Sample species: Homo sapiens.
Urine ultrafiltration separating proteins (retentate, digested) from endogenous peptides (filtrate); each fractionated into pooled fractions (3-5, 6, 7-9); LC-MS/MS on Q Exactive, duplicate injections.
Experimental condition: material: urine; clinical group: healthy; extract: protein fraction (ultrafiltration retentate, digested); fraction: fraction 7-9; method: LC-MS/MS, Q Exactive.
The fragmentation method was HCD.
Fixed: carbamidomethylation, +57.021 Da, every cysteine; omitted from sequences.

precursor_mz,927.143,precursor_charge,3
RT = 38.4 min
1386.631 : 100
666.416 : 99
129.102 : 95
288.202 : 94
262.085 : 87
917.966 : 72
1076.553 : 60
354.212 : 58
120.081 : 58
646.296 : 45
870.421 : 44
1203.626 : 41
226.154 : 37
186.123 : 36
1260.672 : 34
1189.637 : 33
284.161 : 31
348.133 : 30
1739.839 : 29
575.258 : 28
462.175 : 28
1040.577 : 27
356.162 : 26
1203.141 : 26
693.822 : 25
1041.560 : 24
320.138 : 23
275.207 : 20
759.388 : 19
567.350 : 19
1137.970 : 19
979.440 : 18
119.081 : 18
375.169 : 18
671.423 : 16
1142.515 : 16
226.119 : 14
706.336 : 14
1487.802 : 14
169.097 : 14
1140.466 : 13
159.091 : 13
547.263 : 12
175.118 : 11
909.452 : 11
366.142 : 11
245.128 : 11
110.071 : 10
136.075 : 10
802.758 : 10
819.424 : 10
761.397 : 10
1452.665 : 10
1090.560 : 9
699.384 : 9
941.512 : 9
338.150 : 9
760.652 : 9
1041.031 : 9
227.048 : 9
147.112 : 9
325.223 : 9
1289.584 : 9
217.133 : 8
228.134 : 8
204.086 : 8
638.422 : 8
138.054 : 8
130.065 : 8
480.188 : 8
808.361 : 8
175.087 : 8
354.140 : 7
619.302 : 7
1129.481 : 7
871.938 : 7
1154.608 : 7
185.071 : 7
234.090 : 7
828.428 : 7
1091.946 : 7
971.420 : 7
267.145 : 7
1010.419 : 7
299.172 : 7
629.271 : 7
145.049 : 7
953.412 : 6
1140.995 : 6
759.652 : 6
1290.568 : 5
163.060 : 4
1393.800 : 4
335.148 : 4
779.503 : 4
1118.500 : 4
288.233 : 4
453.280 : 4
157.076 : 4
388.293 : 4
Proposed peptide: TCIPKVELVPAGKPFYCLSSEDLR [near certain, 99%]
Formula: C124H199N31O37S2; Backbone bonds with an ion: 17 of 23; Neutral mass: 2778.407 Da
Assigned peaks:
mz,ion
175.12,y1
288.20,y2
619.30,y5
706.34,y6
819.42,y7
979.44,y8
1142.52,y9
1289.58,y10
1386.63,y11
693.82,y11^2
1739.84,y15
870.42,y15^2
1041.03,y18^2
1090.56,y19^2
1154.61,y20^2
1203.14,y21^2
262.09,b2
375.17,b3
699.38,b6
828.43,b7
941.51,b8
1040.58,b9
1393.80,b13
234.09,a2
226.12,PAG internal
325.22,PKV internal
354.21,PAGK internal
567.35,PKVEL internal
666.42,PKVELV internal
120.08,imm(F)
136.08,imm(Y)